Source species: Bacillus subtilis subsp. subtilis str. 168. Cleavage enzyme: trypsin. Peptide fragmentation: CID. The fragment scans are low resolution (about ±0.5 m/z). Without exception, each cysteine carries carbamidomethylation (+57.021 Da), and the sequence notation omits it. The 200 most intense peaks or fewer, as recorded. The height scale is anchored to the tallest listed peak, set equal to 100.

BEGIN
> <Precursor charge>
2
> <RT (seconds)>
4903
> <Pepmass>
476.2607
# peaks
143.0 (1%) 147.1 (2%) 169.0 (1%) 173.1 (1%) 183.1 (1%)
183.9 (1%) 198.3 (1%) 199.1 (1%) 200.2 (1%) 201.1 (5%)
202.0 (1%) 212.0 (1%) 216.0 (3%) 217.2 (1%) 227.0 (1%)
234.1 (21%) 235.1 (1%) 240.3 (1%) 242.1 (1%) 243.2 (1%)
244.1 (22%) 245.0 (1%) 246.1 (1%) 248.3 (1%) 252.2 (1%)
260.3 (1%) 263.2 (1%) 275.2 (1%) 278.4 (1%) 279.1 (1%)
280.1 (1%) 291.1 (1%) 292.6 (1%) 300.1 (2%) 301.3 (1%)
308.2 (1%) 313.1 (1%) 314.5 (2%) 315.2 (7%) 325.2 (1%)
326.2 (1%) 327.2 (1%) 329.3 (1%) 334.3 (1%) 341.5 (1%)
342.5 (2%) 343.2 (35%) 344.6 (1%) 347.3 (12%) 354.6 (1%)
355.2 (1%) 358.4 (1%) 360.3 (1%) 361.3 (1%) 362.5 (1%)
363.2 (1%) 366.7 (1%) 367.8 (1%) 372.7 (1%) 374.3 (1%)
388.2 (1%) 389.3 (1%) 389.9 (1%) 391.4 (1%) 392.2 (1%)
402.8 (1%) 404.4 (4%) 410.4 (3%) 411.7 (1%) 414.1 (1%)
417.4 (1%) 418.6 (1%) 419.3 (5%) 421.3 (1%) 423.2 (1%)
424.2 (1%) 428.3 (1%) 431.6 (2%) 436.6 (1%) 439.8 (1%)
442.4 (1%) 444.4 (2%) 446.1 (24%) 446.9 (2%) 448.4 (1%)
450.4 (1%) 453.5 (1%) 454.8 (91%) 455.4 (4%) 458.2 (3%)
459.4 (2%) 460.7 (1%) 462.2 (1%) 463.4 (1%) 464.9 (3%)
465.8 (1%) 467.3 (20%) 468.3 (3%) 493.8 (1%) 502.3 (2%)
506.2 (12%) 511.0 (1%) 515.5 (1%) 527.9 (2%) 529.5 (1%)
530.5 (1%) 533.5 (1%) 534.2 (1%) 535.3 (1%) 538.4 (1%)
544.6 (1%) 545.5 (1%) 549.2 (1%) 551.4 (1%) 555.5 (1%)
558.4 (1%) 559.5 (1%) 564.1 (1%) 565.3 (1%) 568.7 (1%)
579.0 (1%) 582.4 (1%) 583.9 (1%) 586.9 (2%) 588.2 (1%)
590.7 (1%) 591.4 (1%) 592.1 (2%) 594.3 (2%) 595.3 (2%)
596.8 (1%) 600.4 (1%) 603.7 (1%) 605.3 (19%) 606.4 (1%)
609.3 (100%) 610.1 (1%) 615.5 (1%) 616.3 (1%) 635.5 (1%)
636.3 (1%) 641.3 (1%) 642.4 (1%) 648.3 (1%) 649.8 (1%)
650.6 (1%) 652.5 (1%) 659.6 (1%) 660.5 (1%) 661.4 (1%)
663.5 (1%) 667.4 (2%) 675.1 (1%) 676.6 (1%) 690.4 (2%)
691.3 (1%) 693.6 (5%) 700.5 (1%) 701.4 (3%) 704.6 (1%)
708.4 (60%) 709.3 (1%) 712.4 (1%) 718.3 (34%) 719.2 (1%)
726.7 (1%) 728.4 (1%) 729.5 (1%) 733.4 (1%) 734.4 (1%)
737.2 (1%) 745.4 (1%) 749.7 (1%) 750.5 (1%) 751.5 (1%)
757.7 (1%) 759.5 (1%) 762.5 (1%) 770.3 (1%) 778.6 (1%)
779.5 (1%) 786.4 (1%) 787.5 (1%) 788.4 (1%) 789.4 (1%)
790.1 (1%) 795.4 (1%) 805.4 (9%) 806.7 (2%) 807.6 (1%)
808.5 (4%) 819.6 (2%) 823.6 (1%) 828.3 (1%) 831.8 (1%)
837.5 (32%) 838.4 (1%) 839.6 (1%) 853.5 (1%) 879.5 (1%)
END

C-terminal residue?
Lysine, written K.

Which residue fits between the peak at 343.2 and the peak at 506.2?
The step is 163.0; tyrosine (Y) has residue mass 163.1 and matches it.

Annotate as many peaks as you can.
ion	m/z
y1 +K	147.1
y2 +S	234.1
y3 +L	347.3
y4 +V	446.1
y5 +Y	609.3
y6 +V	708.4
y7 +E	837.5
y7++	419.3
b2 +(carb)-AE	244.1
b3 +V	343.2
b4 +Y	506.2
b5 +V	605.3
b6 +L	718.3
b7 +S	805.4
y7-H2O	819.6
y7-H2O++	410.4
a3	315.2
precursor-H2O++	467.3
y4 isotope	446.9
b5 isotope	606.4
y6 isotope	709.3
b6 isotope	719.2
y7 isotope	838.4

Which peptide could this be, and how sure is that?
{"(carb)-AEVYVLSK": "strong"}